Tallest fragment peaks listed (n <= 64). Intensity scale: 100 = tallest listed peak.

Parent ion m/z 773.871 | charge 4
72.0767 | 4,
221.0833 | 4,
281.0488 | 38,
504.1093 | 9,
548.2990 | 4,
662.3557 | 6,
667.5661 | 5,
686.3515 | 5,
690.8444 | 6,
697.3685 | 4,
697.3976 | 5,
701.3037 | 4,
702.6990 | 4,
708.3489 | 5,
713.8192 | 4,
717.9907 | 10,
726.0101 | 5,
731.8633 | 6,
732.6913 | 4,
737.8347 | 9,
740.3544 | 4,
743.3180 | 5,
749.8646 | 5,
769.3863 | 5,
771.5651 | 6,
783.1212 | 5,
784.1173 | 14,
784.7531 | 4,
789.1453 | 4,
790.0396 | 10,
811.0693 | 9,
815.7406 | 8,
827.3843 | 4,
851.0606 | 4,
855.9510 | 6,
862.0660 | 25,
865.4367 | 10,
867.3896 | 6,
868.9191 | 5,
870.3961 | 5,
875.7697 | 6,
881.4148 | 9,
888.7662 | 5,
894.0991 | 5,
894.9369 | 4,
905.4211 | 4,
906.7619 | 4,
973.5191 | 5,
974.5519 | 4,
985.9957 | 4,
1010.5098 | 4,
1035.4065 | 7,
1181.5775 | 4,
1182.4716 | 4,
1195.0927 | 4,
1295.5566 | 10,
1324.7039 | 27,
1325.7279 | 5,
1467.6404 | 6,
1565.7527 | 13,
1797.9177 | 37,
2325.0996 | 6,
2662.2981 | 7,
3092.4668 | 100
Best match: TSHSYETGGDFLSSDAIPIGHLGADFELR, low
Peak annotations: y16^2 855.9510; y25^3 894.0991; b10 1035.4065; b11 1182.4716; b12 1295.5566; y12 1324.7039; y17 1797.9177; b23-H2O 2325.0996; y25-H2O 2662.2981; prec 3092.4668

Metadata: Organism of origin: Cuniculiplasma divulgatum. Sample details: strain: S5 (JCM 30642T); material: cells; medium: modified DSMZ medium 88. The peptides come from proteins digested with trypsin.